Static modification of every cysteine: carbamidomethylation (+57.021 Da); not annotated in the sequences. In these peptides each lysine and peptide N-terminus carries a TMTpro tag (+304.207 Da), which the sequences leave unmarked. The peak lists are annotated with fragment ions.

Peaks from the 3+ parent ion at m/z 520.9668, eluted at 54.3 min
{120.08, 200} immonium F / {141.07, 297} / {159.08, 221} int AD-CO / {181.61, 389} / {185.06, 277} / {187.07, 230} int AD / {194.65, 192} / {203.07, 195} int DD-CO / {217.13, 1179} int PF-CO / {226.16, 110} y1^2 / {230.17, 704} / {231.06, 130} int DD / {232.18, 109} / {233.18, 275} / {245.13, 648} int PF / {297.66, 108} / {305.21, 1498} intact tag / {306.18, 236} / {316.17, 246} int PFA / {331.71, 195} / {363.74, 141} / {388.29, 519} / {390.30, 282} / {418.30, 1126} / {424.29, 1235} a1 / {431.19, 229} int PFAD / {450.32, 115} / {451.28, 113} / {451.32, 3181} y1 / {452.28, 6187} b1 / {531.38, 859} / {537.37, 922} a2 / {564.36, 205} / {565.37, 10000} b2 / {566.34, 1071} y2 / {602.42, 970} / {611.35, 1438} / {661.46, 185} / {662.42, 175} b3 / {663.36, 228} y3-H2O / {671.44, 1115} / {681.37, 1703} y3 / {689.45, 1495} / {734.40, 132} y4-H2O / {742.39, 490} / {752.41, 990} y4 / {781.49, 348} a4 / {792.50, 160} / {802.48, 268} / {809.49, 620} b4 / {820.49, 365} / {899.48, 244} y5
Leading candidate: FLPFADDK
Confidence: 0.99
PTMs: only the fixed ones
Calculated mass: 1559.8845 Da
Precursor mass error: -3.8 ppm
Matched intensity: 72%
Bond coverage: 7 of 7
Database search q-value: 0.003
Protein: X-ray repair cross-complementing protein 6 (XRCC6, P12956)
Residues: 436-443
Taxon: Homo sapiens
Specificity: one end was not made by the enzyme

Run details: Sampled organism(s): Homo sapiens. Conditions of this sample: material: Merkel cell carcinoma cells. Proteolysis: trypsin. Measured on Orbitrap Eclipse (HCD).